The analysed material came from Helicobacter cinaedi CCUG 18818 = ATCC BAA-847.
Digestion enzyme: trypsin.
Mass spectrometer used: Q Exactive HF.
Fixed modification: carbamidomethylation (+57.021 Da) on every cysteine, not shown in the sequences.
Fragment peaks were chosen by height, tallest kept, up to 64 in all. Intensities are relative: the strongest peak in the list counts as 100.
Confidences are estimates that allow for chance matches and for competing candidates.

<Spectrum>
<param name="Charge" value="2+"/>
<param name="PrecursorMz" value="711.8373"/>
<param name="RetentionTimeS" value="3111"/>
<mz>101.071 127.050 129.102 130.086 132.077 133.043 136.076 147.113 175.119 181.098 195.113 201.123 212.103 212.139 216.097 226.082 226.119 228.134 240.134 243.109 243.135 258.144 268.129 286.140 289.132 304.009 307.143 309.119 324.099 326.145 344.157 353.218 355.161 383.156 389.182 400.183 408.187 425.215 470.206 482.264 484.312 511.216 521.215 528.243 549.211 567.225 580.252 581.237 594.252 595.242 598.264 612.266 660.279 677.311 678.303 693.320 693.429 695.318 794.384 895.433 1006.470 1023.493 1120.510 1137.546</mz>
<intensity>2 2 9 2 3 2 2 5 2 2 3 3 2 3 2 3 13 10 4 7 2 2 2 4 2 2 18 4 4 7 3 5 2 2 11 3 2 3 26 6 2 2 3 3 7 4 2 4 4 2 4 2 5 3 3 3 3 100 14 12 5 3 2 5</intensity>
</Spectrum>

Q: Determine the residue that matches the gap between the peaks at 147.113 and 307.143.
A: Gap: 160.030 | Match: cysteine (C) with carbamidomethylation | Residue mass: 160.031

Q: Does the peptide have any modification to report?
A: None to report.

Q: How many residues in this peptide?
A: 12 residues in total.

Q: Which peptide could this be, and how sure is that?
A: GDINQTVPQYCK
Estimated probability: 99%

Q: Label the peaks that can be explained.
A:
* 101.071 = imm. Q
* 129.102 = y1-H2O
* 130.086 = y1-NH3
* 133.043 = imm. C(cam)
* 136.076 = imm. Y
* 147.113 = y1
* 201.123 = int. TV
* 226.119 = int. PQ
* 228.134 = int. IN
* 243.109 = int. NQ
* 258.144 = a3
* 268.129 = b3-H2O
* 286.140 = b3
* 289.132 = y2-H2O
* 307.143 = y2
* 324.099 = int. YC
* 326.145 = int. NQT-H2O
* 344.157 = int. NQT
* 383.156 = b4-NH3
* 389.182 = y6-NH3 2+
* 400.183 = b4
* 470.206 = y3
* 511.216 = b5-NH3
* 528.243 = b5
* 549.211 = int. PQYC
* 580.252 = y4-H2O
* 581.237 = y4-NH3
* 598.264 = y4
* 612.266 = b6-NH3
* 695.318 = y5
* 794.384 = y6
* 895.433 = y7
* 1006.470 = y8-NH3
* 1023.493 = y8
* 1120.510 = y9-NH3

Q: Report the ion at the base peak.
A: What appears at m/z 695.318 is y5, namely the last 5 residues (PQYCK), charge 1+.

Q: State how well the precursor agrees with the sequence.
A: The calculated m/z equals 711.8377; accordingly, the error equals -0.6 ppm.